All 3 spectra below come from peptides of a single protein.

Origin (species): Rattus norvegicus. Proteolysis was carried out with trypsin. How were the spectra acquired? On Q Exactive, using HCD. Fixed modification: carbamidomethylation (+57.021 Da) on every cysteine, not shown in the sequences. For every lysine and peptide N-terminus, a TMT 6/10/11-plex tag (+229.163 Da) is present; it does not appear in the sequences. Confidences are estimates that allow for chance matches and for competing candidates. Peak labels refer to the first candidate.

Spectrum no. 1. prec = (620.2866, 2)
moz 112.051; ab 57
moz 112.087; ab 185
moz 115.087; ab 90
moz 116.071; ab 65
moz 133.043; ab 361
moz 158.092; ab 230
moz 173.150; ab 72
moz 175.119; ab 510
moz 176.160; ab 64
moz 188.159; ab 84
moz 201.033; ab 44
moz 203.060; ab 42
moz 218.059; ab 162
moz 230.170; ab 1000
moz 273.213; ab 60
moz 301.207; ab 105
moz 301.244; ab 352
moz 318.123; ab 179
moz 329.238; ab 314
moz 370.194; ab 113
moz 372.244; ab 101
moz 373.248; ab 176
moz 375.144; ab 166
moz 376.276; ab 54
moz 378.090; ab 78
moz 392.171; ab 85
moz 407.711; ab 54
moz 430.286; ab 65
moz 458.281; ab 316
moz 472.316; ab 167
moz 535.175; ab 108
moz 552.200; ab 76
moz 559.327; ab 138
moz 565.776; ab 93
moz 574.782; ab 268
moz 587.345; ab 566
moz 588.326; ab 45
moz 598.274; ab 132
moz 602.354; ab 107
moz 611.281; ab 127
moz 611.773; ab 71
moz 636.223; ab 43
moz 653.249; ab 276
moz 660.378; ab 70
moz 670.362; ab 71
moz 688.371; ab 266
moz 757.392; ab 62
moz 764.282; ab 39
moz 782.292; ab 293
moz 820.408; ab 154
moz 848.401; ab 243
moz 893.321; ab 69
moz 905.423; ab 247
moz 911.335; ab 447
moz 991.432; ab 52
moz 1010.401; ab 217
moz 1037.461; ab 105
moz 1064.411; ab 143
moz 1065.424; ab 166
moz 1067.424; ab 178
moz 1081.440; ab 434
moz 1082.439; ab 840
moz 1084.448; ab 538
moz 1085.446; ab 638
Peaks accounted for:
m/z 175.119: y1+ +R
m/z 392.171: y3+ +GC
m/z 552.200: y4+ +C
m/z 653.249: y5+ +T
m/z 782.292: y6+ +E
m/z 911.335: y7+ +E
m/z 329.238: b1+ +V
m/z 458.281: b2+ +E
m/z 688.371: b4+ +ET
m/z 848.401: b5+ +C
m/z 905.423: b6+ +G
m/z 158.092: y1-NH3+
m/z 318.123: y2-NH3+
m/z 375.144: y3-NH3+
m/z 535.175: y4-NH3+
m/z 636.223: y5-NH3+
m/z 764.282: y6-H2O+
m/z 893.321: y7-H2O+
m/z 670.362: b4-H2O+
m/z 301.244: a1+
m/z 430.286: a2+
m/z 559.327: a3+
m/z 660.378: a4+
m/z 820.408: a5+
m/z 611.281: precursor-H2O++
m/z 611.773: precursor-NH3++
m/z 378.090: int. CGC
m/z 112.087: Imm-R-NH3
m/z 133.043: Imm-C(cam)
m/z 230.170: cleaved tag
Putative peptide: VEETCGCR [near certain]

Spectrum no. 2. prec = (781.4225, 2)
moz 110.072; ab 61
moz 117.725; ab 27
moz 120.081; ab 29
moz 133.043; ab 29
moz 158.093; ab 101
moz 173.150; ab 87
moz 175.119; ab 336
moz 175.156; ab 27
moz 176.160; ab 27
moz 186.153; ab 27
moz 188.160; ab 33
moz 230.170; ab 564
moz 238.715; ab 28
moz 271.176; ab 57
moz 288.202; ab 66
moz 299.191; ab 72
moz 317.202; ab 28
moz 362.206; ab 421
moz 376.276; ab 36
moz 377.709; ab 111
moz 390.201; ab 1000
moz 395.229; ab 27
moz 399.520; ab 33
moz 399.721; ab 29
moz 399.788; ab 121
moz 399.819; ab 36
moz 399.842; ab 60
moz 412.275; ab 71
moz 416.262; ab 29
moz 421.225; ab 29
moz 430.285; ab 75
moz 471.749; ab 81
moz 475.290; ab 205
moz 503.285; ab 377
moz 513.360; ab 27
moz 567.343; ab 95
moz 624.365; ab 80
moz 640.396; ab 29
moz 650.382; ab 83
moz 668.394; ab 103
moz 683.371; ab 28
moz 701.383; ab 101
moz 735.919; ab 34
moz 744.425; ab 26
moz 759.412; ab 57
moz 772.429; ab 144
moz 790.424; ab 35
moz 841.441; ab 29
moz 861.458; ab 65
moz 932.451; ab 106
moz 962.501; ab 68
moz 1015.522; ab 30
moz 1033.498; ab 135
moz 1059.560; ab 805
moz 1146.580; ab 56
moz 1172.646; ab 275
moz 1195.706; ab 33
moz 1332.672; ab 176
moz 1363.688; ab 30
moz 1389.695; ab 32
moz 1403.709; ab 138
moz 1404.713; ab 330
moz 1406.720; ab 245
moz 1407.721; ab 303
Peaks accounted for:
m/z 175.119: y1+ +R
m/z 288.202: y2+ +L
m/z 416.262: y3+ +Q
m/z 790.424: y6+ +CTI
m/z 861.458: y7+ +A
m/z 962.501: y8+ +T
m/z 1059.560: y9+ +P
m/z 1172.646: y10+ +L
m/z 390.201: b1+ +C
m/z 503.285: b2+ +L
m/z 701.383: b4+ +PT
m/z 772.429: b5+ +A
m/z 932.451: b6+ +C
m/z 1033.498: b7+ +T
m/z 1146.580: b8+ +I
m/z 158.093: y1-NH3+
m/z 271.176: y2-NH3+
m/z 683.371: b4-H2O+
m/z 362.206: a1+
m/z 475.290: a2+
m/z 744.425: a5+
m/z 133.043: Imm-C(cam)
m/z 230.170: cleaved tag
Putative peptide: CLPTACTIQLR [near certain]

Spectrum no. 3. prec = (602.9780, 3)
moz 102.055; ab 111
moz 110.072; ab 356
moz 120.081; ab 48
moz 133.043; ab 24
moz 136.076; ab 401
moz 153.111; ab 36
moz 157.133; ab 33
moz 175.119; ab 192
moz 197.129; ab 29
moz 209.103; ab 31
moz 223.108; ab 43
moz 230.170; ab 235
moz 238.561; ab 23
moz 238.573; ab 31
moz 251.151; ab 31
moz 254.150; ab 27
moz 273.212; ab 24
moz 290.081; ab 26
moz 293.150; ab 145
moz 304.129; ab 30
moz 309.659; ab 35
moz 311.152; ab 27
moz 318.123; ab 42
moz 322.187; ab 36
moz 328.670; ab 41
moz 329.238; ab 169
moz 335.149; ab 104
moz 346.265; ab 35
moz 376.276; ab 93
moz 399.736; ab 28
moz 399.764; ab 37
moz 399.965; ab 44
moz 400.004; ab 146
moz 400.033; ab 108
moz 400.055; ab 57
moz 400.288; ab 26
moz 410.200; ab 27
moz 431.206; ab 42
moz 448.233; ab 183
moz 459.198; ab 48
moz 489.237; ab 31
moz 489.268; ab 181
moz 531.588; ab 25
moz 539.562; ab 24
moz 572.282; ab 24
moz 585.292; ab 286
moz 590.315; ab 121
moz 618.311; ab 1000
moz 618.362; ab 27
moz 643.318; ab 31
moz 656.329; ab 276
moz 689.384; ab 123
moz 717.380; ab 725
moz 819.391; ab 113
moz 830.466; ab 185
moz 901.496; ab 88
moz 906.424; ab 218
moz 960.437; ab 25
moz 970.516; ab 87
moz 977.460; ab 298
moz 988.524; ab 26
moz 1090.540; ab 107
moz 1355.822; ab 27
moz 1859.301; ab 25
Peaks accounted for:
m/z 175.119: y1+ +R
m/z 335.149: y2+ +C
m/z 448.233: y3+ +L
m/z 585.292: y4+ +H
m/z 293.150: y4++
m/z 656.329: y5+ +A
m/z 328.670: y5++
m/z 819.391: y6+ +Y
m/z 410.200: y6++
m/z 906.424: y7+ +S
m/z 977.460: y8+ +A
m/z 489.237: y8++
m/z 1090.540: y9+ +I
m/z 329.238: b1+ +V
m/z 489.268: b2+ +C
m/z 618.311: b3+ +E
m/z 717.380: b4+ +V
m/z 830.466: b5+ +I
m/z 901.496: b6+ +A
m/z 988.524: b7+ +S
m/z 318.123: y2-NH3+
m/z 431.206: y3-NH3+
m/z 960.437: y8-NH3+
m/z 970.516: b7-H2O+
m/z 590.315: a3+
m/z 689.384: a4+
m/z 209.103: int. AH
m/z 251.151: int. HL
m/z 290.081: int. CE
m/z 322.187: int. AHL
m/z 459.198: int. SYAH
m/z 102.055: Imm-E
m/z 110.072: Imm-H
m/z 133.043: Imm-C(cam)
m/z 136.076: Imm-Y
m/z 230.170: cleaved tag
Putative peptide: VCEVIASYAHLCR [near certain]

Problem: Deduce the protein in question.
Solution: von Willebrand factor (Vwf, F1M957).